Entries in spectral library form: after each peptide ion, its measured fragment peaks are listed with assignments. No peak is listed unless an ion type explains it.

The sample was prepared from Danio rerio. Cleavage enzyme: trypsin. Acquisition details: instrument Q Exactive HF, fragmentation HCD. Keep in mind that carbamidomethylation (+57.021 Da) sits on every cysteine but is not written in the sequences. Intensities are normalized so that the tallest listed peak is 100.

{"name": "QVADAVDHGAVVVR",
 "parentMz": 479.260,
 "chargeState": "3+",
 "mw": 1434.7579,
 "productMz": [143.118, 159.076, 171.113, 175.120, 187.072, 200.140, 210.124, 211.109, 258.110, 270.182, 369.223, 373.258, 396.189, 397.174, 409.696, 426.737, 438.205, 472.325, 473.256, 473.723, 476.272, 511.792, 543.361, 569.303, 595.814, 600.383, 604.822, 681.322, 737.442, 852.466],
 "ab": [12, 12, 20, 29, 11, 36, 10, 14, 18, 9, 63, 14, 14, 9, 18, 35, 19, 20, 71, 13, 23, 71, 20, 48, 11, 100, 93, 32, 34, 38],
 "ann": ["int VA-28", "int AD-28", "int VA", "y1", "int AD", "a2", "b2-18", "b2-17", "int ADA", "int AVV", "y7^2", "y3", "b4-18", "b4-17", "b8-18^2", "y8^2", "b9-18^2", "y4", "precursor-18^3", "b10-18^2", "y9^2", "y10^2", "y5", "y11^2", "y12-18^2", "y6", "y12^2", "b7-18", "y7", "y8"]}
P(correct): 99%

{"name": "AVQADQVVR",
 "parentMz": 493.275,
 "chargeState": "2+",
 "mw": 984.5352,
 "productMz": [143.118, 171.113, 175.119, 228.135, 274.187, 370.211, 373.255, 399.216, 484.271, 501.312, 616.338, 687.380, 798.406, 815.437],
 "ab": [94, 35, 27, 16, 22, 11, 15, 100, 25, 30, 35, 98, 29, 100],
 "ann": ["a2", "b2", "y1", "int VQ", "y2", "b4", "y3", "y7-18^2", "precursor-18^2", "y4", "y5", "y6", "y7-17", "y7"]}
P(correct): 99%

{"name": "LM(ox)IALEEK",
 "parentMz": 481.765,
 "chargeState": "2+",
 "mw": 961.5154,
 "productMz": [147.113, 197.129, 261.127, 276.155, 405.197, 449.763, 518.285, 589.319, 702.404, 849.439],
 "ab": [13, 14, 41, 20, 11, 24, 13, 32, 100, 26],
 "ann": ["y1", "b2-64", "b2", "y2", "y3", "precursor-64^2", "y4", "y5", "y6", "y7"]}
P(correct): 99%

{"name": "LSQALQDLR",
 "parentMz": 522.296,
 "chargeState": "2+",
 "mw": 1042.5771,
 "productMz": [173.128, 175.119, 201.123, 288.204, 311.173, 403.235, 413.232, 531.284, 644.369, 715.410, 826.453, 843.467, 930.497],
 "ab": [48, 52, 41, 94, 18, 16, 45, 42, 72, 100, 17, 54, 54],
 "ann": ["a2", "y1", "b2", "y2", "b3-18", "y3", "y7-18^2", "y4", "y5", "y6", "y7-17", "y7", "y8"]}
P(correct): 99%

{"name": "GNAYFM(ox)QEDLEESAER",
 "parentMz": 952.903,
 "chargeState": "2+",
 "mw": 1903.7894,
 "productMz": [172.072, 243.109, 406.178, 462.231, 591.275, 720.313, 750.317, 833.395, 948.425, 1077.468, 1205.523, 1352.554, 1499.621],
 "ab": [61, 94, 42, 55, 77, 49, 54, 47, 66, 92, 99, 100, 93],
 "ann": ["b2", "b3", "b4", "y4", "y5", "y6", "y12^2", "y7", "y8", "y9", "y10", "y11", "y12"]}
P(correct): 99%